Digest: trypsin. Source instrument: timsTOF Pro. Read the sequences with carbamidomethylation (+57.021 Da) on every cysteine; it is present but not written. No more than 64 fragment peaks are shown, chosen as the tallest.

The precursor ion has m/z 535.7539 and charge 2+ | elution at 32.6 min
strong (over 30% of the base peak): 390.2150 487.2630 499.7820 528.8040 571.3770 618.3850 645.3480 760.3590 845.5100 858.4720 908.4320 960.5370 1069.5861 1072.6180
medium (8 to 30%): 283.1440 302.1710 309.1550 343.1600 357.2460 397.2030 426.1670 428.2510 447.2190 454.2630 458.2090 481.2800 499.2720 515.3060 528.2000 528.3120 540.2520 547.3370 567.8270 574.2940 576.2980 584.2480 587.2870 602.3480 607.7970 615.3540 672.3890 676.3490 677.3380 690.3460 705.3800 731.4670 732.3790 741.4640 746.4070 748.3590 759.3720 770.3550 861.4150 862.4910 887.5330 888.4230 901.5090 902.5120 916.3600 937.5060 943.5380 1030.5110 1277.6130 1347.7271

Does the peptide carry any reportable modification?
Nope.

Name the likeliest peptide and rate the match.
YFDASPWGK
Reliability: firm, 99%

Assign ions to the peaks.
m/z 390.2150: y(3)
m/z 487.2630: y(4)
m/z 574.2940: y(5)
m/z 645.3480: y(6)
m/z 760.3590: y(7)
m/z 426.1670: b(3)
m/z 283.1440: a(2)

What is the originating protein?
O-methyltransferase, family 3 (Fjoh_1776, A5FJ13), residues 101 to 109.

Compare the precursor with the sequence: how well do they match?
Calc. m/z 535.7507, error +5.9 ppm.

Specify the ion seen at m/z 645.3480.
m/z 645.3480 is assigned as y(6), that is, the last 6 residues (ASPWGK), charge 1+.

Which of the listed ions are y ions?
y3, y4, y5, y6 and y7.